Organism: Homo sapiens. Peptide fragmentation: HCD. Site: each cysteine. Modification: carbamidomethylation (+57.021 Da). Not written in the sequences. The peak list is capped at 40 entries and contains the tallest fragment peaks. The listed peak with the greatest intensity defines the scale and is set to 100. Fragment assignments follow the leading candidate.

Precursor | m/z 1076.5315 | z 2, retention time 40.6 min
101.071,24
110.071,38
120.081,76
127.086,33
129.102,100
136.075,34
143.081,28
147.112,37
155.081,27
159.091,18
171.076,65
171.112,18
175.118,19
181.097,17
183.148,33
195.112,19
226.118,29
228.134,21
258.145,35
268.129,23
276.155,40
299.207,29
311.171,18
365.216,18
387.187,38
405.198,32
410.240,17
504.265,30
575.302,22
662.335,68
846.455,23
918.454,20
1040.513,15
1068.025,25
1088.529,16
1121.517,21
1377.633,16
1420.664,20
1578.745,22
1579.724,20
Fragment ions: 147.112 (y1 +K), 276.155 (y2 +E), 405.198 (y3 +E), 504.265 (y4 +V), 575.302 (y5 +A), 662.335 (y6 +S), 846.455 (y8 +AI), 1121.517 (y10 +CD), 1420.664 (y13 +GEL), 299.207 (b3 +KAV), 1377.633 (b13), 129.102 (y1-H2O), 258.145 (y2-H2O), 387.187 (y3-H2O), 410.240 (b4-NH3), 1068.025 (prec-NH3++), 171.112 (internal AV), 228.134 (internal VQ), 101.071 (imm Q), 120.081 (imm F)
Assignment: KAVQFGTGELCDAISAVEEK (99%)
Calculated mass: 2151.0518 Da; Precursor mass error: -1.6 ppm; Intensity explained: 57%; Cleavages seen: 11 of 19; Source protein: KIF-binding protein (KIFBP, Q96EK5); Protein positions: 361-380; Observed mass: 2151.048 Da; Order not shown by the fragments: K1-V3, Q4-T7, G8-L10, C11-D12